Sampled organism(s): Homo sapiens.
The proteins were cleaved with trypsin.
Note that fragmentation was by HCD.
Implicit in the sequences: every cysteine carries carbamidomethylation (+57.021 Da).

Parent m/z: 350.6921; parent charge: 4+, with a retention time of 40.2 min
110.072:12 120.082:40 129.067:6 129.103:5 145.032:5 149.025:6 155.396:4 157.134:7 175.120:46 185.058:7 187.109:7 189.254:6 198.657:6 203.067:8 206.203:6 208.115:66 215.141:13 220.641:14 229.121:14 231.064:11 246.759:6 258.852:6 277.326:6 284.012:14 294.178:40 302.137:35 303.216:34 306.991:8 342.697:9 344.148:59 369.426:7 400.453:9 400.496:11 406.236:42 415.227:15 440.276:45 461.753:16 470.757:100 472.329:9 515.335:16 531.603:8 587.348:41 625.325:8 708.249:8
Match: LDDVQEIFHKR (almost certain, 99%)
Modified residues: none; Chemical formula: C62H98N18O19; Theoretical neutral mass: 1398.7256 Da; Protein: Probable guanine nucleotide exchange factor MCF2L2 (MCF2L2, Q86YR7); Protein positions: 509-519; Species: Homo sapiens; Order taken from the database: L1-D2, V4-I7
Peak identities: 110.072 = imm(H) | 120.082 = imm(F) | 175.120 = y_1 | 203.067 = DD-CO internal | 220.641 = y_3²⁺ | 229.121 = b_2 | 231.064 = DD internal | 294.178 = y_4²⁺ | 303.216 = y_2 | 344.148 = b_3 | 406.236 = y_6-H2O²⁺ | 440.276 = y_3 | 470.757 = y_7-NH3²⁺ | 587.348 = y_4